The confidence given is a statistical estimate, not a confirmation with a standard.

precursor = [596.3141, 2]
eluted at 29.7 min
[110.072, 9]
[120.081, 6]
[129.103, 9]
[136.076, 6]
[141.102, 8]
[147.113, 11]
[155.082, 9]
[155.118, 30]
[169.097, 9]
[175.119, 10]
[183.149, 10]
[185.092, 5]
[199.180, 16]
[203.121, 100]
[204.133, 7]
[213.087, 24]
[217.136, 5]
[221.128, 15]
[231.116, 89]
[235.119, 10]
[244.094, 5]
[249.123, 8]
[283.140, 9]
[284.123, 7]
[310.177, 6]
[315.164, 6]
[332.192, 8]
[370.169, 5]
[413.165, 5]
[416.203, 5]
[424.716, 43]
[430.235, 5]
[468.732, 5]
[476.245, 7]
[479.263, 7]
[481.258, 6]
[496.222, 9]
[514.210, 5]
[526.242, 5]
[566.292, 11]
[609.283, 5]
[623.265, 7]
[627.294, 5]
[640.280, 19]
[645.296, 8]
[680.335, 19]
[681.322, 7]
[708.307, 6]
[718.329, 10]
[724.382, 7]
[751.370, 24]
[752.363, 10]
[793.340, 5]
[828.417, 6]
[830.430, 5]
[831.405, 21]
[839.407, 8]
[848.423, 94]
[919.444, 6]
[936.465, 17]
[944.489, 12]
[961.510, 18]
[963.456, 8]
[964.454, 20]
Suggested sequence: VMLPANSFQGK [confident, 99%]
Modified residues: none | Calculated monoisotopic mass: 1190.6118 Da | Error: +1.6 ppm | Share of listed intensity explained: 59% | Backbone bonds with an ion: 9 of 10 | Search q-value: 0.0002 | Protein: 2,4-dienoyl-CoA reductase [(3E)-enoyl-CoA-producing], mitochondrial (DECR1, A0A3Q1LNW7) | Protein positions: 44-54 | Species: Bos taurus | Neutral mass: 1190.614 Da | Residues the ladder does not order: V1-M2
Matched peaks: 147.113 y1; 204.133 y2; 332.192 y3; 479.263 y4; 566.292 y5; 680.335 y6; 751.370 y7; 848.423 y8; 424.716 y8++; 961.510 y9; 481.258 y9++; 231.116 b2; 129.103 y1-H2O; 315.164 y3-NH3; 831.405 y8-NH3; 416.203 y8-NH3++; 944.489 y9-NH3; 203.121 a2; 141.102 PA-CO internal; 169.097 PA internal; 283.140 PAN internal; 370.169 PANS internal; 645.296 PANSFQ internal; 120.081 immonium F

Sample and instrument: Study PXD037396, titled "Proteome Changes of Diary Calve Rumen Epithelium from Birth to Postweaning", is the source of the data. Material from Bos taurus was analysed. Sample details: strain: Holstein; material: rumen epithelium. Digest: trypsin. Acquired on Q Exactive HF with HCD.